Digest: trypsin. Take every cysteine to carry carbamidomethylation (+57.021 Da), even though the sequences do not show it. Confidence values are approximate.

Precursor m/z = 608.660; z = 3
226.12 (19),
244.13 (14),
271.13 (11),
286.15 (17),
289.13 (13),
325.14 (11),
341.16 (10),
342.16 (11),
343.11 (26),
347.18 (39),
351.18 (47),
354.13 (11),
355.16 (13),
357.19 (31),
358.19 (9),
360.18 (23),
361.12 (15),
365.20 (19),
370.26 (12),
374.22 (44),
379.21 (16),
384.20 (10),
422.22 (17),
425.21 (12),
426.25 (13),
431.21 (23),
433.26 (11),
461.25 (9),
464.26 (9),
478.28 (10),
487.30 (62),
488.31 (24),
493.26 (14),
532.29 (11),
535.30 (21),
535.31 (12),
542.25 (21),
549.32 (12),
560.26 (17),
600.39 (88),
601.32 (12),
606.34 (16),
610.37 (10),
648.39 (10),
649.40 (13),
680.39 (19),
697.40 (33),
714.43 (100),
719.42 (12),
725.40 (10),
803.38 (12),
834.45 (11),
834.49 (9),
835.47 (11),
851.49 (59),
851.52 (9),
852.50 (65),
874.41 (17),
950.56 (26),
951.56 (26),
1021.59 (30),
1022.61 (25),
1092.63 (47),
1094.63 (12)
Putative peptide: SGVEACKAAVHNLLAQR
Certainty: 99%
Not ruled out: none in contention
Mods: only the fixed ones
Molecular formula: C76H130N26O24S
Backbone bonds with an ion: 9 of 16
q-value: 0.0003
Neutral mass: 1822.958 Da
Residues the ladder does not order: S1-V3, E4-K7, A15-R17
Ions assigned: 226.12 b3-H2O, 244.13 b3, 286.15 y2-NH3, 289.13 internal-CK, 343.11 internal-EAC-H2O, 351.18 internal-VHN, 355.16 b4-H2O, 357.19 y3-NH3, 361.12 internal-EAC, 365.20 internal-HNL, 374.22 y3, 379.21 internal-AAVH, 422.22 internal-AVHN, 426.25 y7(2+), 431.21 internal-ACKA, 464.26 internal-VHNL, 487.30 y4, 600.39 y5, 697.40 y6-NH3, 714.43 y6, 803.38 b8, 834.45 y7-NH3, 851.49 y7, 852.50 y7+i, 874.41 b9, 950.56 y8, 951.56 y8+i, 1021.59 y9, 1092.63 y10